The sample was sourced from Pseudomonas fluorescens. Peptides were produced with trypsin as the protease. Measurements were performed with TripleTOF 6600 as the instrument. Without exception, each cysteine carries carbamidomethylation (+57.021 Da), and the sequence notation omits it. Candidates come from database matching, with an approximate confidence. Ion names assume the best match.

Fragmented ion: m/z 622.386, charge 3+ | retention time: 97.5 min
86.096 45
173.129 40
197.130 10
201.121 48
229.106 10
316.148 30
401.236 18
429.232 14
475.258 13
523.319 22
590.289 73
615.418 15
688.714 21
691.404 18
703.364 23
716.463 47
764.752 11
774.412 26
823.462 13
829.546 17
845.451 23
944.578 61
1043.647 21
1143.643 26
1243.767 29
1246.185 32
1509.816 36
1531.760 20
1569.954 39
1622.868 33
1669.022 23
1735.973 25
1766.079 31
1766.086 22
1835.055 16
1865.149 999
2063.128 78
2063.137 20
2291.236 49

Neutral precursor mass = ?
In daltons, 1864.136, from (m/z − 1.00728) × 3.

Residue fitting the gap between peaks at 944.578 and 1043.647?
A difference of 99.069 is observed; it matches valine (V), residue mass 99.068.

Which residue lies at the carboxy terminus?
K (lysine).

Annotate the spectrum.
86.096 -> imm(L/I), 197.130 -> b2, 523.319 -> b5, 615.418 -> y5, 691.404 -> b7-H2O, 716.463 -> y6, 829.546 -> y7, 944.578 -> y8, 1043.647 -> y9, 1243.767 -> y11, 1569.954 -> y14, 1669.022 -> y15, 1766.079 -> y16, 1865.149 -> parent

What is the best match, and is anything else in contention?
VPVINVSLVDLTVQLKK (confidence 0.99)

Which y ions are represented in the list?
y5, y6, y7, y8, y9, y11, y14, y15 and y16.